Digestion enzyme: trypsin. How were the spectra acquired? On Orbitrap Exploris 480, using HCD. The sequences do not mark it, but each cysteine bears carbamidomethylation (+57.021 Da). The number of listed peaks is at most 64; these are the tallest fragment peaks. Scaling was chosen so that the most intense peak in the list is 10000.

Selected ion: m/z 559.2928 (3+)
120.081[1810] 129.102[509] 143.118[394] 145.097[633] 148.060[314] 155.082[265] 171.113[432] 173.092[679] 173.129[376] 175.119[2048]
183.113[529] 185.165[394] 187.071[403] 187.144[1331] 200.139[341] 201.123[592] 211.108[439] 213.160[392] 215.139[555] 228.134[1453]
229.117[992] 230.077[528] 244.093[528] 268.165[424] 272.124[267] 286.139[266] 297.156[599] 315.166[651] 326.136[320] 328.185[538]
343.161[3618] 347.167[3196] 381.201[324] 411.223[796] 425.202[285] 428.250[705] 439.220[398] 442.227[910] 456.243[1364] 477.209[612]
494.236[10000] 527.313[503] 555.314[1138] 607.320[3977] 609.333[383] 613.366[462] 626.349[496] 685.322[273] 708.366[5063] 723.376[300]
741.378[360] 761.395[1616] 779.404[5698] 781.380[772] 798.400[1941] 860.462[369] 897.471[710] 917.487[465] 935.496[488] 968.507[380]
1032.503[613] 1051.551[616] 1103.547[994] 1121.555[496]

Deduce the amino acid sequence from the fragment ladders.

Since the precursor at m/z 559.2928 has charge 3+, its neutral mass is 1674.857 Da.

The y series goes from the C-terminus, and its starting value is water plus a proton (19.018):
y1 175.119: +156.101 = R
y3 347.167: +172.048 = a gap that could be D + G
y4 494.236: +147.069 = F
y5 607.320: +113.084 = L/I
y6 708.366: +101.046 = T
y7 779.404: +71.038 = A
y 935.496: +156.092 = a gap that could be R, or G + V
y 1121.555: +186.059 = a gap that could be A + D, or E + G
Last y ion to MH+: 554.31 = an unassigned stretch

b ions: N-terminus first, starting mass one proton (1.007):
b2 228.134: +227.127 = a gap that could be A + R, or L/I + N, or Q + V
b3 343.161: +115.027 = D
b4 456.243: +113.082 = L/I
b5 555.314: +99.071 = V
b6 626.349: +71.035 = A
b7 741.378: +115.029 = D
b8 798.400: +57.022 = G
b9 897.471: +99.071 = V
b10 968.507: +71.036 = A

The steps fix (227.127 Da)DLVADGVATLF(172.048 Da)R, where a mass stands for residues that they leave open. Each L may be isoleucine.

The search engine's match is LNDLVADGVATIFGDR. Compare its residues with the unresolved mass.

227.127 = LN (calculated 227.127)
172.048 = GD (calculated 172.048)
Total: 1674.858 Da calculated, 1674.857 Da from the precursor.

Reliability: 0.99
Fragment matches: 120.081 -> immonium F, 143.118 -> int VA-CO, 145.097 -> int AT-CO, 155.082 -> int AT-H2O, 171.113 -> int VA, 173.092 -> int AT, 175.119 -> y1, 185.165 -> int LV-CO, 187.071 -> int AD, 187.144 -> int TI-CO, 200.139 -> a2, 201.123 -> int DL-CO, 211.108 -> b2-NH3, 213.160 -> int LV, 215.139 -> int TI, 228.134 -> b2, 229.117 -> int DL, 230.077 -> int ND, 244.093 -> int ADG, 272.124 -> int DGV, 286.139 -> int VAD, 315.166 -> a3, 326.136 -> b3-NH3, 328.185 -> int DLV, 343.161 -> b3, 347.167 -> y3, 381.201 -> y7-H2O^2+, 428.250 -> a4, 439.220 -> b4-NH3, 442.227 -> int NDLV, 456.243 -> b4, 477.209 -> y4-NH3, 494.236 -> y4, 555.314 -> b5, 607.320 -> y5, 626.349 -> b6, 708.366 -> y6, 741.378 -> b7, 761.395 -> y7-H2O, 779.404 -> y7, 781.380 -> b8-NH3, 798.400 -> b8, 860.462 -> y8-H2O, 897.471 -> b9, 917.487 -> y9-H2O, 935.496 -> y9, 968.507 -> b10, 1032.503 -> y10-H2O, 1051.551 -> b11-H2O, 1103.547 -> y11-H2O, 1121.555 -> y11